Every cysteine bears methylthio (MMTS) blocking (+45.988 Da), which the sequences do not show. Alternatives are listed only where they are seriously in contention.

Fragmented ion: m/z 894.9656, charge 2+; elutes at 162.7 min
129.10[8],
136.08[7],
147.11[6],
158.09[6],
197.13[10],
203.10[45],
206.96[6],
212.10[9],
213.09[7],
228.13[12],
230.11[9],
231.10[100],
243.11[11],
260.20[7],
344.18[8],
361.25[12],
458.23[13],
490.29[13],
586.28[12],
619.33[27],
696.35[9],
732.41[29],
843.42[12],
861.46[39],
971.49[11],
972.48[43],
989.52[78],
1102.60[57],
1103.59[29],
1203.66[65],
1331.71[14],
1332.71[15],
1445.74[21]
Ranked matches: {"TELNQTIQELEETLK": 0.99}
Mods: none
Precursor mass error: +0.8 ppm
Bonds covered: 13 of 14
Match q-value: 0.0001
Measured neutral mass: 1787.917 Da
What each peak is: 231.10 (b2), 989.52 (y8), 1203.66 (y10), 1102.60 (y9), 203.10 (a2), 972.48 (y8-NH3), 861.46 (y7), 732.41 (y6), 619.33 (y5), 1445.74 (y12), 1332.71 (y11 iso1), 1331.71 (y11), 458.23 (b4), 490.29 (y4), 586.28 (b5), 361.25 (y3), 228.13 (int. LN), 243.11 (int. NQ), 971.49 (y8-H2O), 212.10 (int. QT-H2O), 230.11 (int. QT), 344.18 (b3), 129.10 (y1-H2O), 260.20 (y2), 213.09 (b2-H2O), 147.11 (y1)

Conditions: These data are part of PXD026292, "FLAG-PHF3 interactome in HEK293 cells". The biological source of the sample is Homo sapiens. The study identifies PHF3 as a reader of the phosphorylated RNA polymerase II C-terminal domain and a regulator of transcription and mRNA stability. This dataset maps the PHF3 interactome: FLAG-tagged PHF3 was transiently expressed in HEK293T cells and immunoprecipitated with anti-FLAG beads, with empty-vector immunoprecipitations as controls, across several independent experiments. Digestion of the proteins employed trypsin. Fragment spectra were generated by HCD and measured on Q Exactive.